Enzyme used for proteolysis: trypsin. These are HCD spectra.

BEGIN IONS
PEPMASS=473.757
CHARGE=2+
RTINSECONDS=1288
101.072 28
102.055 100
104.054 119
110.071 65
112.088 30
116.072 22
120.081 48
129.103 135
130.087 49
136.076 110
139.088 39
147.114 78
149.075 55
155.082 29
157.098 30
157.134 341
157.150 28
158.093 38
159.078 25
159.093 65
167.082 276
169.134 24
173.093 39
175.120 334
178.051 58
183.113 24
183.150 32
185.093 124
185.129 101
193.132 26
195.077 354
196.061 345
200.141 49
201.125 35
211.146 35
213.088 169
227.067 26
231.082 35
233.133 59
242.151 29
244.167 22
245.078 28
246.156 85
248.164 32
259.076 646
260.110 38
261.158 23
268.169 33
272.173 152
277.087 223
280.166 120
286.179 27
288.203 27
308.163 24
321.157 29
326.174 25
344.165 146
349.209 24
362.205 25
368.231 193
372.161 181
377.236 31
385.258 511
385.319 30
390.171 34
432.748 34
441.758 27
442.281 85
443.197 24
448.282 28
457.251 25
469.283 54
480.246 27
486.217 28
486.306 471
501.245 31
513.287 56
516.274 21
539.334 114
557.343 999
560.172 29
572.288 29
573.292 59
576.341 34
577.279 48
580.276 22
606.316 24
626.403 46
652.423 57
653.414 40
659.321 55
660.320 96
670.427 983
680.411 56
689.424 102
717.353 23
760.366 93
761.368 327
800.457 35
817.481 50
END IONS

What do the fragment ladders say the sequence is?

Precursor at m/z 473.757 and 2+, hence neutral mass 945.499 Da.

y ions in order from the C-terminus, measured from water plus a proton (19.018):
y1 175.120: +156.102 = R
y2 288.203: +113.083 = L/I
y3 385.258: +97.055 = P
y4 486.306: +101.048 = T
y5 557.343: +71.037 = A
y6 670.427: +113.084 = L/I
From the last y ion to the intact peptide (MH+): 276.08 = a gap consistent with E + M(+15.99)

b ions: N-terminus first, starting mass one proton (1.007):
b2 277.087: +276.080 = a gap consistent with E + M(+15.99)
b3 390.171: +113.084 = L/I

From these steps alone: <276.080>LATPLR. L stands for leucine or isoleucine, which have the same mass.

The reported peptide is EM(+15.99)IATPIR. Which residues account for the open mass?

EM(+15.99) accounts for the 276.080 gap (calc. 276.078).
Total: 945.495 Da calculated, 945.499 Da from the precursor.

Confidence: confident
Peaks accounted for: 175.120 is y1 | 288.203 is y2 | 385.258 is y3 | 486.306 is y4 | 557.343 is y5 | 670.427 is y6 | 277.087 is b2 | 390.171 is b3 | 158.093 is y1-17 | 368.231 is y3-17 | 469.283 is y4-17 | 539.334 is y5-18 | 652.423 is y6-18 | 213.088 is b2-64 | 259.076 is b2-18 | 326.174 is b3-64 | 372.161 is b3-18 | 443.197 is b4-18 | 102.055 is a1 | 441.758 is parent-64^2+ | 155.082 is internal AT-18 | 157.134 is internal IA-28 | 173.093 is internal AT | 183.150 is internal PI-28 | 185.129 is internal IA | 211.146 is internal PI | 268.169 is internal IAT-18 | 286.179 is internal IAT | 104.054 is imm(M) | 112.088 is imm(R-17)